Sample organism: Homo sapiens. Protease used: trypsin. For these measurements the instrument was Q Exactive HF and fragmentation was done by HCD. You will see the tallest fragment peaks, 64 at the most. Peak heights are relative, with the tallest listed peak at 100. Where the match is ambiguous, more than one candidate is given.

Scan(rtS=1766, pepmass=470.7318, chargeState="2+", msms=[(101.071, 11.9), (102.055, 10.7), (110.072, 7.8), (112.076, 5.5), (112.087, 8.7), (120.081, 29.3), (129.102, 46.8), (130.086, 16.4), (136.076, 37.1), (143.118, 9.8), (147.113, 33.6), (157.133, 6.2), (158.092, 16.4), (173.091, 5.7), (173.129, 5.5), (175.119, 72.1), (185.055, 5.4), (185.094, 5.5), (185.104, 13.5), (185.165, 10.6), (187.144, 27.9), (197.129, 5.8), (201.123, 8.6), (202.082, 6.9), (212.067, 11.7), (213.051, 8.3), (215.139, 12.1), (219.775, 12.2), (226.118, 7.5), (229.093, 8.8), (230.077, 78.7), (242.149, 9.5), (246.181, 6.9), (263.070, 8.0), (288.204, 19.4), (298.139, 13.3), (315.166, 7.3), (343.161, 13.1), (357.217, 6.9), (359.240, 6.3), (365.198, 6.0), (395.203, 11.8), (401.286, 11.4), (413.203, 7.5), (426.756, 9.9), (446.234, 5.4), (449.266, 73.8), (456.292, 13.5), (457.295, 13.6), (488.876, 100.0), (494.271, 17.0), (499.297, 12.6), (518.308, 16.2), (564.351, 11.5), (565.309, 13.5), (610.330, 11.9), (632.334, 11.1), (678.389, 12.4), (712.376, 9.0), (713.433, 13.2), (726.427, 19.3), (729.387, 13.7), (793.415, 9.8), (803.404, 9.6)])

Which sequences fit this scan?
M(+15.99)DNYLIR
Confidence in the match: 0.99

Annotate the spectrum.
112.087 imm R-17 | 136.076 imm Y | 158.092 y1-17 | 175.119 y1 | 263.070 b2 | 288.204 y2 | 401.286 y3 | 564.351 y4 | 678.389 y5 | 793.415 y6